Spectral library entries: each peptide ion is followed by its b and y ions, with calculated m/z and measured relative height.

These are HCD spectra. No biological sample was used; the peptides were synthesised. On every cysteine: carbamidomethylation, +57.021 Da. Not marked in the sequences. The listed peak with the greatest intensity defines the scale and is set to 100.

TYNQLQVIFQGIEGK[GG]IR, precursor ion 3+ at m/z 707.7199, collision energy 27
<175.1190, 10> (y1)
<265.1183, 25> (b2)
<288.2030, 11> (y2)
<379.1612, 7> (b3)
<415.2481, 6> (y6++)
<443.7589, 7> (y7++)
<507.2198, 12> (b4)
<507.7882, 14> (y8++)
<530.3409, 5> (y3)
<581.3224, 27> (y9++)
<587.3624, 50> (y4)
<620.3038, 13> (b5)
<637.8644, 13> (y10++)
<687.3986, 13> (y11++)
<716.4050, 84> (y5)
<748.3624, 20> (b6)
<751.4279, 21> (y12++)
<807.9699, 21> (y13++)
<829.4890, 21> (y6)
<847.4308, 34> (b7)
<871.9992, 12> (y14++)
<886.5105, 100> (y7)
<929.0207, 49> (y15++)
<960.5149, 23> (b8)
<1014.5691, 35> (y8)
<1107.5834, 6> (b9)
<1161.6375, 45> (y9)
<1235.6418, 2> (b10)
<1274.7216, 17> (y10)
<1292.6633, 7> (b11)
<1373.7899, 5> (y11)
<1501.8485, 4> (y12)

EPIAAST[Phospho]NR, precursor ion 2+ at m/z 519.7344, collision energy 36
<175.1190, 52> (y1)
<227.1026, 19> (b2)
<289.1619, 100> (y2)
<314.6262, 6> (y5++)
<340.1867, 4> (b3)
<411.2238, 6> (b4)
<557.2079, 22> (y4)
<628.2451, 73> (y5)
<699.2822, 98> (y6)
<812.3662, 25> (y7)

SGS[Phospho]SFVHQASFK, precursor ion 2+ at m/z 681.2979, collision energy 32
<145.0608, 8> (b2)
<147.1128, 67> (y1)
<294.1812, 32> (y2)
<312.0591, 4> (b3)
<359.1876, 11> (y6++)
<381.2133, 30> (y3)
<408.7218, 13> (y7++)
<452.2504, 35> (y4)
<482.2560, 8> (y8++)
<525.7720, 22> (y9++)
<580.3090, 46> (y5)
<717.3679, 100> (y6)
<816.4363, 68> (y7)
<963.5047, 30> (y8)
<1050.5367, 28> (y9)

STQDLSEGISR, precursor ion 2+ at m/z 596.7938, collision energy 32
<175.1190, 10> (y1)
<189.0870, 27> (b2)
<262.1510, 23> (y2)
<317.1456, 3> (b3)
<375.2350, 5> (y3)
<432.1725, 21> (b4)
<432.2565, 48> (y4)
<502.7540, 4> (y9++)
<545.2566, 4> (b5)
<553.2778, 1> (y10++)
<561.2991, 31> (y5)
<648.3311, 100> (y6)
<761.4152, 44> (y7)
<876.4421, 66> (y8)
<1004.5007, 26> (y9)

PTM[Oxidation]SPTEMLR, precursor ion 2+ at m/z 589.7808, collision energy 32
<175.1190, 25> (y1)
<199.1077, 26> (b2)
<288.2030, 4> (y2)
<346.1431, 9> (b3)
<373.6969, 6> (y6++)
<419.2435, 11> (y3)
<433.1751, 8> (b4)
<490.7306, 2> (y8++)
<541.2545, 8> (y9++)
<548.2861, 6> (y4)
<649.3338, 8> (y5)
<746.3865, 96> (y6)
<760.3182, 2> (b7)
<833.4186, 100> (y7)
<980.4540, 45> (y8)
<1081.5016, 32> (y9)

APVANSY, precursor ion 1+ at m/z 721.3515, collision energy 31
<169.0972, 64> (b2)
<268.1656, 100> (b3)
<269.1132, 29> (y2)
<339.2027, 64> (b4)
<453.2456, 29> (b5)
<454.1932, 7> (y4)
<540.2776, 25> (b6)
<650.3144, 10> (y6)

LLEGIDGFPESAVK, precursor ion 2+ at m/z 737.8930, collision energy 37
<147.1128, 10> (y1)
<227.1754, 52> (b2)
<246.1812, 8> (y2)
<317.2183, 8> (y3)
<356.2180, 4> (b3)
<404.2504, 31> (y4)
<413.2395, 10> (b4)
<533.2930, 4> (y5)
<630.3457, 100> (y6)
<777.4141, 8> (y7)
<834.4356, 27> (y8)
<949.4625, 33> (y9)
<1062.5466, 5> (y10)
<1119.5681, 14> (y11)
<1248.6107, 8> (y12)